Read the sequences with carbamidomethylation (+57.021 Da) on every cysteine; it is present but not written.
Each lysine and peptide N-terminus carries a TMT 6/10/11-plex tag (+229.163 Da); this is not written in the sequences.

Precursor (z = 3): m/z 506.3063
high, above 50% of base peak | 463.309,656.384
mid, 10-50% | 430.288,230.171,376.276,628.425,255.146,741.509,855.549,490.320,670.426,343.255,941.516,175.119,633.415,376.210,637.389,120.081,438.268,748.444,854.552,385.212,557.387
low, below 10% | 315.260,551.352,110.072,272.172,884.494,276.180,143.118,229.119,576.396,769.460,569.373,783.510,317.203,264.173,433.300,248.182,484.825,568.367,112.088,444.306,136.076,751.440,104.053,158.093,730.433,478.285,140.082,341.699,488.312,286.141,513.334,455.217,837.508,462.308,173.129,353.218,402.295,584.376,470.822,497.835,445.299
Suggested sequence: SLPEIDGLSK
Match confidence: almost certain
Alternative assignments: -
Modifications: only the fixed ones
Formula: C62[13C]8H119N13[15N]2O21
Precursor mass error: +3.7 ppm
Matched intensity: 43%
Bond coverage: 8 of 9
Neutral mass: 1515.897 Da
Order taken from the database: P3-E4
Peak identities: 463.309 -> y2; 656.384 -> b4; 430.288 -> b2; 230.171 -> intact tag; 376.276 -> y1; 941.516 -> b7; 633.415 -> y4; 748.444 -> y5; 884.494 -> b6; 576.396 -> y3; 317.203 -> b1; 730.433 -> y5-H2O; 286.141 -> int. IDG; 455.217 -> int. PEID; 402.295 -> a2; 445.299 -> y2-H2O

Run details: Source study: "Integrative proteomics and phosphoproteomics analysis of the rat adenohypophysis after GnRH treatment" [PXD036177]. Species sampled: Rattus norvegicus. The sample: material: adenohypophysis; multiplexed conditions: negative control and GnRH (gonadorelin) treated. Proteolysis was carried out with trypsin. Fragmentation: HCD; instrument: Q Exactive HF.